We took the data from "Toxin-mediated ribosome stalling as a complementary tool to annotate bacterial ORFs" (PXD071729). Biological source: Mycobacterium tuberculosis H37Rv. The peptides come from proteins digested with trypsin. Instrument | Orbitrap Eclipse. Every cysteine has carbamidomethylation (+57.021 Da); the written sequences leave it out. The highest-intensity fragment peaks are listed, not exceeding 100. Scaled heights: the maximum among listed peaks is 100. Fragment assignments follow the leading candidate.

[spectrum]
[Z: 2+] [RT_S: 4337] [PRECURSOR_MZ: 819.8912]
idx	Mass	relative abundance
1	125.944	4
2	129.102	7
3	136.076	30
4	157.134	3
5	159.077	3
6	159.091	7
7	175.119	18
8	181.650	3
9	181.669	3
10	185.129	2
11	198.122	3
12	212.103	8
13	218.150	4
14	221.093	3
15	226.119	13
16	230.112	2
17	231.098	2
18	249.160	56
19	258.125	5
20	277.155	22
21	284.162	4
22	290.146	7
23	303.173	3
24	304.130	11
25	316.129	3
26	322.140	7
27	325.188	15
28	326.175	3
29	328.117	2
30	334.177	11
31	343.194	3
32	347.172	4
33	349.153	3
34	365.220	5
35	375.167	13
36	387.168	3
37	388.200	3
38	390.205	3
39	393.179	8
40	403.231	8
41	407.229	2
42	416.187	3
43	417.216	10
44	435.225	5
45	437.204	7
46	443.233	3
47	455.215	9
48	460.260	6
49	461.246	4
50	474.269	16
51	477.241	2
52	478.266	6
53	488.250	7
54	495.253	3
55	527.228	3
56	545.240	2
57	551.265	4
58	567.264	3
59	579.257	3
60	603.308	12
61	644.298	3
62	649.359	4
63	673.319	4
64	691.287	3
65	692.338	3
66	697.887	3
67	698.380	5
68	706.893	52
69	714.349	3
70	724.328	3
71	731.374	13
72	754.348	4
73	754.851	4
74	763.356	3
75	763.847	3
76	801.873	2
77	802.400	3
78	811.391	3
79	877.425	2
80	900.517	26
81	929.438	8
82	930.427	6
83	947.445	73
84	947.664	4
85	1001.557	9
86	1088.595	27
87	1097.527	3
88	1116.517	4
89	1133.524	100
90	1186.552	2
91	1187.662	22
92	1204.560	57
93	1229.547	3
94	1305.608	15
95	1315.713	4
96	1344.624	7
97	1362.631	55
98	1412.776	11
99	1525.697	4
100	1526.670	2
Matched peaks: y1 +R at 175.119, y2 +D at 290.146, y3 +L at 403.231, y4 +A at 474.269, y5 +E at 603.308, y6 +Q at 731.374, y8 +ES at 947.445, y9 +W at 1133.524, y9²⁺ at 567.264, y10 +A at 1204.560, y11 +T at 1305.608, y12 +G at 1362.631, y13 +Y at 1525.697, y13²⁺ at 763.356, b2 +IY at 277.155, b3 +G at 334.177, b4 +T at 435.225, b6 +AW at 692.338, y6-NH3 at 714.349, y8-H2O at 929.438, y8-NH3 at 930.427, y10-H2O at 1186.552, y11-H2O²⁺ at 644.298, y12-H2O at 1344.624, y13-H2O²⁺ at 754.348, b4-H2O at 417.216, b5-H2O at 488.250, a2 at 249.160, a4 at 407.229, internal AL-CO at 157.134, internal GT at 159.077, internal AL at 185.129, internal GTA-H2O at 212.103, internal YG at 221.093, internal GTA at 230.112, internal AW at 258.125, internal YGT-H2O at 304.130, internal WE at 316.129, internal YGT at 322.140, internal AWE at 387.168, internal YGTA at 393.179, Y immonium at 136.076, W immonium at 159.091, y13-H2O²⁺ 13C at 754.851
Proposed peptides: {"IYGTAWESQEALDR": 0.99}
Chemical formula: C72H107N19O25; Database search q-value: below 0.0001; Neutral mass: 1637.768 Da; Stretches of unproven order: E7-S8
Another precursor seems to contribute: KVPQVSTPTLVEVSR, charge 2, m/z 820.47; its peaks: y8 at 900.517, y10 at 1088.595, y11 at 1187.662, y13 at 1412.776